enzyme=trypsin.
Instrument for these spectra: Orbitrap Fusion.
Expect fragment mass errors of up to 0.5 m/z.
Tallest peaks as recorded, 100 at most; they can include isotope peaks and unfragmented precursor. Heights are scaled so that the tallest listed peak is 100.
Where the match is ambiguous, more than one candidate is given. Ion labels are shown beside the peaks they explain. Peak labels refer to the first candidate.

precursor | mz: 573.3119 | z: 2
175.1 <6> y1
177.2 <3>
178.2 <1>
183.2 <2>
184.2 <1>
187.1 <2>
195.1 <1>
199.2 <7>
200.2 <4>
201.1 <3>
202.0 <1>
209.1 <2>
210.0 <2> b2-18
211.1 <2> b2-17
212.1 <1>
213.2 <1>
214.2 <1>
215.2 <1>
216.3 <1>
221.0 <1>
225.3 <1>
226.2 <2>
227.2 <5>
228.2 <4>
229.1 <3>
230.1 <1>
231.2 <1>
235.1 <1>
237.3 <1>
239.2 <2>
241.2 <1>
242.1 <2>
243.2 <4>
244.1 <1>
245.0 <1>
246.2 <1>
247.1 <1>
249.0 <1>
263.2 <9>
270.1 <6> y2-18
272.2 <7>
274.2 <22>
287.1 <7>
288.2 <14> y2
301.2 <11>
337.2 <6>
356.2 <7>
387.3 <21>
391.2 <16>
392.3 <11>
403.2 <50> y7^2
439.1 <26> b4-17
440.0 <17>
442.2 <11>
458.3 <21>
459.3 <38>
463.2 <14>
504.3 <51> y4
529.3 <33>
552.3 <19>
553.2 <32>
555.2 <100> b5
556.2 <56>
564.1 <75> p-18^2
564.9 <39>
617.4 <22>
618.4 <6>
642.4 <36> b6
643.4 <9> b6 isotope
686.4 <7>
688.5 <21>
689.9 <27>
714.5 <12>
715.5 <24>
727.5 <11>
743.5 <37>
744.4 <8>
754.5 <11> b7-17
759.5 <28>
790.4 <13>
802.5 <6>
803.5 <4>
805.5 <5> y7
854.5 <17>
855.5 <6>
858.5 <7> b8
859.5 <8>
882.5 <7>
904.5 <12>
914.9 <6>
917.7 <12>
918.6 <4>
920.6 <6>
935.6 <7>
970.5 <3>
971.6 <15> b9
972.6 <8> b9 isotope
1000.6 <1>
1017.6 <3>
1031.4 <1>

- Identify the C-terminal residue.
  Arginine, symbol R.

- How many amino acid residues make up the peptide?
  It has 10 residues.

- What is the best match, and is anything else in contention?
  NILDVSESLR (prob. 95%)

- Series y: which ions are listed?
  y1, y2, y4 and y7.

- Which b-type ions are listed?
  b5, b6, b8 and b9.